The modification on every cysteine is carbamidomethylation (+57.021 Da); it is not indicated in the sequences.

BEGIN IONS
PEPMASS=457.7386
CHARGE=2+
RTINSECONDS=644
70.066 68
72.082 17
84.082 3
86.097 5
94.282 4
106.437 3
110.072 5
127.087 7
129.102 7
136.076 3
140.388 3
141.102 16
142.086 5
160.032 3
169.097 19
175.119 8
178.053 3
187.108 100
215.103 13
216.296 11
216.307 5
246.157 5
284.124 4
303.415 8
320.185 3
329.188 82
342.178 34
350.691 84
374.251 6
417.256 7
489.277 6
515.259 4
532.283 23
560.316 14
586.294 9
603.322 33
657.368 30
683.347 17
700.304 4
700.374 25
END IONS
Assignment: DVPADK(carb)AR
Certainty: probable, 90%
Competing matches: nothing close
Modifications: carbamylation on K6
Elemental formula: C37H63N13O14
Calculated monoisotopic mass: 913.4617 Da
Mass error: +1.0 ppm
Explained intensity: 69%
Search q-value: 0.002
Protein's organism: Candidatus Nitrospira
Measured neutral mass: 913.463 Da
Residues the ladder does not order: D1-V2
Marked peaks: immonium P = 70.066 | immonium V = 72.082 | internal-PA-CO = 141.102 | internal-PA = 169.097 | y1 = 175.119 | a2 = 187.108 | b2 = 215.103 | y2 = 246.157 | internal-PAD = 284.124 | y6-NH3^2 = 342.178 | y6^2 = 350.691 | y3 = 417.256 | y4-NH3 = 515.259 | y4 = 532.283 | y5-NH3 = 586.294 | y5 = 603.322 | y6-NH3 = 683.347 | y6 = 700.374

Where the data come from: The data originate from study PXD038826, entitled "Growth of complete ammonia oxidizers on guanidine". The sample material stems from Candidatus Nitrospira inopinata. Enzyme: trypsin. Spectra from Q Exactive HF, fragmentation method HCD.